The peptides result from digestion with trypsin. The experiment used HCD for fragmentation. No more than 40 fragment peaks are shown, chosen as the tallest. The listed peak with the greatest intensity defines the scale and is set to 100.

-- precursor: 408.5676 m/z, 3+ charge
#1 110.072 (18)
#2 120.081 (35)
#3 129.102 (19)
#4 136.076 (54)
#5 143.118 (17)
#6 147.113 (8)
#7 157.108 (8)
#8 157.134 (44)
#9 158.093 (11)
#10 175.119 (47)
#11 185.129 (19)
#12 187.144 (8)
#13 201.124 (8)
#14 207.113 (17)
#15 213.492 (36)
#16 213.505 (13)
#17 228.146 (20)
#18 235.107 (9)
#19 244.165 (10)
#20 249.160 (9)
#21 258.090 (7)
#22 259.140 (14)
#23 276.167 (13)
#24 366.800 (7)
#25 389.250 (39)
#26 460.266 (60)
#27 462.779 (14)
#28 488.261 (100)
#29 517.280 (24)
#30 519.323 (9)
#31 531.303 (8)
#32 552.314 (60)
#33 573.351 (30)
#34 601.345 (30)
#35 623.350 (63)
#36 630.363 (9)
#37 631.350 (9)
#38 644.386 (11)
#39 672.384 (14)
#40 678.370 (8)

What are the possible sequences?
RAPYIAYLTR
Reliability: almost certain, 99%
Other contenders: n/a

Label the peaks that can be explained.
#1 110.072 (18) unknown
#2 120.081 (35) unknown
#3 129.102 (19) unknown
#4 136.076 (54) Imm-Y
#5 143.118 (17) unknown
#6 147.113 (8) unknown
#7 157.108 (8) y1-H2O
#8 157.134 (44) int(IA-CO)
#9 158.093 (11) y1-NH3
#10 175.119 (47) y1
#11 185.129 (19) int(IA)
#12 187.144 (8) unknown
#13 201.124 (8) unknown
#14 207.113 (17) int(AY-CO)
#15 213.492 (36) unknown
#16 213.505 (13) unknown
#17 228.146 (20) b2
#18 235.107 (9) int(AY)
#19 244.165 (10) unknown
#20 249.160 (9) unknown
#21 258.090 (7) unknown
#22 259.140 (14) y2-NH3
#23 276.167 (13) y2
#24 366.800 (7) unknown
#25 389.250 (39) y3
#26 460.266 (60) a4
#27 462.779 (14) unknown
#28 488.261 (100) b4
#29 517.280 (24) unknown
#30 519.323 (9) unknown
#31 531.303 (8) unknown
#32 552.314 (60) y4
#33 573.351 (30) a5
#34 601.345 (30) b5
#35 623.350 (63) y5
#36 630.363 (9) unknown
#37 631.350 (9) unknown
#38 644.386 (11) a6
#39 672.384 (14) b6
#40 678.370 (8) unknown

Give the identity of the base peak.
At m/z 488.261: b4, corresponding to the first 4 residues (RAPY), charge 1+.